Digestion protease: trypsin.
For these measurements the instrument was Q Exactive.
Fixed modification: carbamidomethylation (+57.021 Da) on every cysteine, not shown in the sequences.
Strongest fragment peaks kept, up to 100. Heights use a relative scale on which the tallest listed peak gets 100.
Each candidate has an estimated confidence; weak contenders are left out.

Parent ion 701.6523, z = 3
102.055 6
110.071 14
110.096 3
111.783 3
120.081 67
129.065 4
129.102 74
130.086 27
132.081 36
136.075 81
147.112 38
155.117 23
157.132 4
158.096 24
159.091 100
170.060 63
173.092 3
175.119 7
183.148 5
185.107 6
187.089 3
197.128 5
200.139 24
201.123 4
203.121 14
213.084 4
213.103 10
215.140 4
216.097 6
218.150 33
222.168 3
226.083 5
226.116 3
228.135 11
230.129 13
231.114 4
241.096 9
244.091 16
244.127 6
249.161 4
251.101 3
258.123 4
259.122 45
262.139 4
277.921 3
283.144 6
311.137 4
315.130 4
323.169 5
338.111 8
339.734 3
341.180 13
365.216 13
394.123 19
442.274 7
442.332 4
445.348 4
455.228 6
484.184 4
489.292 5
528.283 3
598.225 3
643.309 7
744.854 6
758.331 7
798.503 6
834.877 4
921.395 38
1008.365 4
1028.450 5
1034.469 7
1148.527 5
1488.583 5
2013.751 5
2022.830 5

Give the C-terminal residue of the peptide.
Lysine, K.

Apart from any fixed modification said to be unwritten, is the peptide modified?
No modification to report.

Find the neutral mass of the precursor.
Result 2101.935 Da; calc: (m/z − 1.00728) × 3.

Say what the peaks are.
147.11: y1, 218.15: y2, 365.22: y3, 528.28: y4, 643.31: y5, 758.33: y6, 921.40: y7, 1034.47: y8, 1148.53: y9, 744.85: y12(2+), 258.12: b2, 129.10: y1-H2O, 130.09: y1-NH3, 200.14: y2-H2O, 201.12: y2-NH3, 484.18: b4-NH3, 598.23: b5-NH3, 230.13: a2, 213.08: internal-PD, 216.10: internal-NE-CO, 226.08: internal-NE-H2O, 228.14: internal-NI, 244.09: internal-NE, 244.13: internal-DK, 283.14: internal-YF-CO, 311.14: internal-YF, 315.13: internal-ANE, 341.18: internal-PDK, 394.12: internal-YDD, 102.06: immonium E, 120.08: immonium F, 136.08: immonium Y, 159.09: immonium W

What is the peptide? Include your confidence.
WANENPDKNIYDDYFAK
Posterior probability: 99%

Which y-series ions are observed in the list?
y1, y2, y3, y4, y5, y6, y7, y8, y9 and y12.

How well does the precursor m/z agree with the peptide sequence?
The calculated m/z equals 701.6533; accordingly, the error equals -1.5 ppm.

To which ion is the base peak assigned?
m/z 159.091 = immonium W; the immonium ion of tryptophan.

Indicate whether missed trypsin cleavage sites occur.
Yes, 1: after K8.